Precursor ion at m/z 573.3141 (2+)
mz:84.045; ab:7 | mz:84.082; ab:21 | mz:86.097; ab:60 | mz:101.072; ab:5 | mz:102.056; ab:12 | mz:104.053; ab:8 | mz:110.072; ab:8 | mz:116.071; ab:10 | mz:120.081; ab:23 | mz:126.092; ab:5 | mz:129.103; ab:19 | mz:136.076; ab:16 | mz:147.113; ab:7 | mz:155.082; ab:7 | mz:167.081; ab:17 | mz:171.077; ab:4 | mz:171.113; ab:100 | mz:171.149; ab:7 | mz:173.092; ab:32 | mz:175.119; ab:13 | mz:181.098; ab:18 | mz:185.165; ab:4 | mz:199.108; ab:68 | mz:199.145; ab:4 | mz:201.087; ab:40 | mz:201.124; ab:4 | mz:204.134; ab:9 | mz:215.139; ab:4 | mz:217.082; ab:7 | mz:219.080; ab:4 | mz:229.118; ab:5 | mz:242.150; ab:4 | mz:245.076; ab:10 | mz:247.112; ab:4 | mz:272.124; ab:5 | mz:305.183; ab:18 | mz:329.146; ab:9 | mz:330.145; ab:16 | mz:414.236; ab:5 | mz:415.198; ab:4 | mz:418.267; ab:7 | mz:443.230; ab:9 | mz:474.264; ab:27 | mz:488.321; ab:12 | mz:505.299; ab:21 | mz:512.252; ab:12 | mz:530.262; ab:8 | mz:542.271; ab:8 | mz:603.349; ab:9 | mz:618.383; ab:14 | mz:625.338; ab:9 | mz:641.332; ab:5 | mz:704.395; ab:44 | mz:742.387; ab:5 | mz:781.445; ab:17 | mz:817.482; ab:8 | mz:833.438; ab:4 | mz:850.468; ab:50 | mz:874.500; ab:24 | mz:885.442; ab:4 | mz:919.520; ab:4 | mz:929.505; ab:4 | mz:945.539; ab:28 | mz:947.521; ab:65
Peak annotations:
175.12: y1
488.32: y4
603.35: y5
704.40: y6
817.48: y7
874.50: y8
945.54: y9
201.09: b2
272.12: b3
329.15: b4
173.09: a2
242.15: internal-AGI
84.05: immonium E-H2O
86.10: immonium L/I
102.06: immonium E
Assignment: AEAGITDSLLR [0.99]
Elemental formula: C48H84N14O18 | Calculated monoisotopic mass: 1144.6088 Da | Mass error: +4.2 ppm | Share of listed intensity explained: 30% | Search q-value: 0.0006 | Protein's organism: Photorhabdus laumondii | Precursor neutral mass: 1144.614 Da | Residues whose order the peaks leave open: A1-E2, S8-L10

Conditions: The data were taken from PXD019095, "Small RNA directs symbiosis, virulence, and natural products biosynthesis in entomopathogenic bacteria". The sample was obtained from Photorhabdus laumondii. The protease used was trypsin. Instrument of acquisition: Q Exactive.